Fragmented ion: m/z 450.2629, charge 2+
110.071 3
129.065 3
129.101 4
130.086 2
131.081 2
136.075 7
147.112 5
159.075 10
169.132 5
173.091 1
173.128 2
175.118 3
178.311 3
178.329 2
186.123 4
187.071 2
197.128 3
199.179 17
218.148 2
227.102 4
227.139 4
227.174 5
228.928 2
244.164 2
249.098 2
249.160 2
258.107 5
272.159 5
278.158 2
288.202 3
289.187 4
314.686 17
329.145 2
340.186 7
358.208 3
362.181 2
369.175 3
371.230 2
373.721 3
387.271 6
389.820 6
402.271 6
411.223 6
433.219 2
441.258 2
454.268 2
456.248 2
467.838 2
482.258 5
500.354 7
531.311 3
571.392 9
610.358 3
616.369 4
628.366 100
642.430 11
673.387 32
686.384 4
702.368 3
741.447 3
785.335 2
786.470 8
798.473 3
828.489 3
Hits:
1) TGIPELAAK: very high
PTMs: none
Formula: C40H70N10O13
Monoisotopic mass: 898.5124 Da
Error: -1.3 ppm
Intensity explained: 50%
Bonds covered: 8 of 8
Source protein: BY PROTMAP: gi|647399248|emb|CDR43813.1| RHTO0S08e06194g1_1 [Rhodosporidium toruloides] (FGENESH: predicted gene_5.509, A0A0K3CDV5)
Location: 43-51
Species: Rhodotorula toruloides
Peak assignments:
129.101 → y(1)-H2O
130.086 → y(1)-NH3
131.081 → a(2)
147.112 → y(1)
159.075 → b(2)
218.148 → y(2)
227.102 → internal PE
244.164 → a(3)
272.159 → b(3)
289.187 → y(3)
314.686 → y(6)²⁺
340.186 → internal IPE
371.230 → y(7)²⁺
402.271 → y(4)
411.223 → internal PELA
441.258 → precursor-H2O²⁺
482.258 → internal PELAA
531.311 → y(5)
610.358 → y(6)-H2O
628.366 → y(6)
741.447 → y(7)
798.473 → y(8)
Likely co-fragmented peptide: AGEAALVLR (2+), giving b(2) 129.065, y(1) 175.118, b(3) 258.107, y(2) 288.202, b(4) 329.145, y(3) 387.271, y(4) 500.354, y(5) 571.392, y(6) 642.430, y(8) 828.489

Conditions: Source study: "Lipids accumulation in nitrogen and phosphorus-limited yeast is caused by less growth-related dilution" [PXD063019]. Species in the dataset: Yarrowia lipolytica and Rhodotorula toruloides. Recorded for this sample: strain: IFO0880; material: cells; method: label-free data-dependent acquisition, Orbitrap Fusion Lumos. Cleaved with trypsin. Fragmentation mode: HCD.